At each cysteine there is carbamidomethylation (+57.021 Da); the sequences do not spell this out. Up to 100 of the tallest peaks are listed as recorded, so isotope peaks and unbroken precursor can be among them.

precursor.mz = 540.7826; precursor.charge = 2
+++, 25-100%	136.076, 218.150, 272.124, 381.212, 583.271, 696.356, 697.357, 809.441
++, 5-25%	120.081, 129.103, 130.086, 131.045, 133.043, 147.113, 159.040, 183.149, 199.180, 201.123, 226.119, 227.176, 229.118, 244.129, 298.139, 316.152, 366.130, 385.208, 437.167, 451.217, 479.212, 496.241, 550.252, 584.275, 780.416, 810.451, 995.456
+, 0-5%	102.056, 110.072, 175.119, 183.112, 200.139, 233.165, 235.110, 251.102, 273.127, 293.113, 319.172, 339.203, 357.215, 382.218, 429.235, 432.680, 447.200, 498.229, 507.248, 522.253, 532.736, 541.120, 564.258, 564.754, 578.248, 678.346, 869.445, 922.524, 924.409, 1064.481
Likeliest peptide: (carb)-DLILSDYAK - 0.90
Mods: carbamylation on the N-terminus; Formula: C48H77N11O17; Mass error: +0.7 ppm; Bond coverage: 8 of 8; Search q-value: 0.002; Order taken from the database: none
Marked peaks: 147.113 (y1) | 218.150 (y2) | 381.212 (y3) | 496.241 (y4) | 583.271 (y5) | 696.356 (y6) | 809.441 (y7) | 922.524 (y8) | 159.040 (b1) | 272.124 (b2) | 385.208 (b3) | 129.103 (y1-H2O) | 130.086 (y1-NH3) | 200.139 (y2-H2O) | 201.123 (y2-NH3) | 479.212 (y4-NH3) | 678.346 (y6-H2O) | 131.045 (a1) | 244.129 (a2) | 357.215 (a3) | 199.180 (internal-LI-CO) | 227.176 (internal-LI) | 235.110 (internal-YA) | 298.139 (internal-LSD-H2O) | 316.152 (internal-LSD) | 366.130 (internal-SDY) | 429.235 (internal-ILSD) | 437.167 (internal-SDYA) | 136.076 (imm(Y)) | 273.127 (b2 13C) | 382.218 (y3 13C) | 584.275 (y5 13C) | 697.357 (y6 13C) | 810.451 (y7 13C)

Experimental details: Peptides were generated by digestion with trypsin. Run on Q Exactive.